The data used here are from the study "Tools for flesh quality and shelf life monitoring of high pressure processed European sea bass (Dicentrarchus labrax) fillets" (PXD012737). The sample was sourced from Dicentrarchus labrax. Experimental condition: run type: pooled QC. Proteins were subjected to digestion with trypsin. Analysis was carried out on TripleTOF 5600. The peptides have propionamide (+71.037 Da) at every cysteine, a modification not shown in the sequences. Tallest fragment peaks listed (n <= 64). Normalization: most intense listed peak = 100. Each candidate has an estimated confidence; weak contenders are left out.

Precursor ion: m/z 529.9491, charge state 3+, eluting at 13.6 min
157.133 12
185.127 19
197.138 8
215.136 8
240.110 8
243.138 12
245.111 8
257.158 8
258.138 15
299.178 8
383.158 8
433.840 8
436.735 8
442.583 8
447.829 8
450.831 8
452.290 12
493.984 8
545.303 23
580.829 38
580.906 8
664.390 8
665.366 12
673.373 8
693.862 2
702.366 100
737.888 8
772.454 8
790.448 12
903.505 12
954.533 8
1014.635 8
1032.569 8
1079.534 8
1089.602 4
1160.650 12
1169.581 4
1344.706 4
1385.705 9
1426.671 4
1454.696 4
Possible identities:
1) AINEAGEIETSGKLR, probability 90%
Modifications: none
Error: -0.6 ppm
Backbone bonds with an ion: 6 of 14
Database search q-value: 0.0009
Organism: Dicentrarchus labrax
Measured neutral mass: 1586.825 Da
Order not fixed by the main ion series: A1-I2, E7-I8, E9-R15
Fragment ions:
157.133 12 a2
185.127 19 b2
197.138 8 ?
215.136 8 ?
240.110 8 ?
243.138 12 int. EI
245.111 8 ?
257.158 8 ?
258.138 15 ?
299.178 8 b3
383.158 8 ?
433.840 8 ?
436.735 8 ?
442.583 8 ?
447.829 8 ?
450.831 8 ?
452.290 12 ?
493.984 8 ?
545.303 23 y10(2+)
580.829 38 y11(2+)
580.906 8 ?
664.390 8 ?
665.366 12 ?
673.373 8 ?
693.862 2 y13-NH3(2+)
702.366 100 y13(2+)
737.888 8 ?
772.454 8 ?
790.448 12 y7
903.505 12 ?
954.533 8 ?
1014.635 8 ?
1032.569 8 y9
1079.534 8 ?
1089.602 4 y10
1160.650 12 y11
1169.581 4 ?
1344.706 4 ?
1385.705 9 y13-H2O
1426.671 4 ?
1454.696 4 ?